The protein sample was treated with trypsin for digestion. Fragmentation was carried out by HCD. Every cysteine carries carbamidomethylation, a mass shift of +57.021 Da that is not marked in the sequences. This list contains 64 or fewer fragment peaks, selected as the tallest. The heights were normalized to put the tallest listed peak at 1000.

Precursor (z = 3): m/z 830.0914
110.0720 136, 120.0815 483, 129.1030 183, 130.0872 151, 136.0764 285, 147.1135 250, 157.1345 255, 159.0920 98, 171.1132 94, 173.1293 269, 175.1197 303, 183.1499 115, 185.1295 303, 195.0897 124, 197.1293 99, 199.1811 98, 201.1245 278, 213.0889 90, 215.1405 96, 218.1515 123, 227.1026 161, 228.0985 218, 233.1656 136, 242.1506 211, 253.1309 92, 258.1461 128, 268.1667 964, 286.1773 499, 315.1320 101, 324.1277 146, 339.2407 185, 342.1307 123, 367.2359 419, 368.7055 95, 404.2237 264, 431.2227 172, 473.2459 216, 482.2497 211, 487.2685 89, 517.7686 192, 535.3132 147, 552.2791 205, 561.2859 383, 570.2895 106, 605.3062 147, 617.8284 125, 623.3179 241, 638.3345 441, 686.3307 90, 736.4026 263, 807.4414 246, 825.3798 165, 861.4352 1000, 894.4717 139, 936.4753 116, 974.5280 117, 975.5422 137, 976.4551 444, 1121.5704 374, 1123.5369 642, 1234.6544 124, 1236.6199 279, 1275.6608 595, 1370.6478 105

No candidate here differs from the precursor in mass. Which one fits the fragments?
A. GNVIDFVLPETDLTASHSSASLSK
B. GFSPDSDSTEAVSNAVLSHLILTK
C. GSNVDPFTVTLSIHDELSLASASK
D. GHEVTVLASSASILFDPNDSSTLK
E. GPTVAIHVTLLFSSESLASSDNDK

GHEVTVLASSASILFDPNDSSTLK, labeled D. Matched fragment ions of the b and y series: 1 for A, 1 for B, 1 for C, 16 for D and 1 for E.

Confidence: probable, 90%
Assignments: 110.07 immonium H | 120.08 immonium F | 129.10 y1-H2O+ | 130.09 y1-NH3+ | 147.11 y1+ | 157.13 int(LA-CO) | 173.13 int(VT-CO) | 185.13 int(LA) | 195.09 b2+ | 197.13 int(TL-H2O) | 201.12 int(VT) | 213.09 int(DP) | 215.14 int(TL) | 324.13 b3+ | 368.71 b7++ | 404.22 b8++ | 431.22 y8++ | 482.25 b10-H2O++ | 517.77 b11-H2O++ | 535.31 y5+ | 561.29 b12-H2O++ | 570.29 b12++ | 605.31 b6-H2O+ | 617.83 b13-H2O++ | 623.32 b6+ | 736.40 b7+ | 807.44 b8+ | 861.44 y8+ | 894.47 b9+ | 976.46 y9+ | 1121.57 b12-H2O+ | 1123.54 y10+ | 1234.65 b13-H2O+ | 1236.62 y11+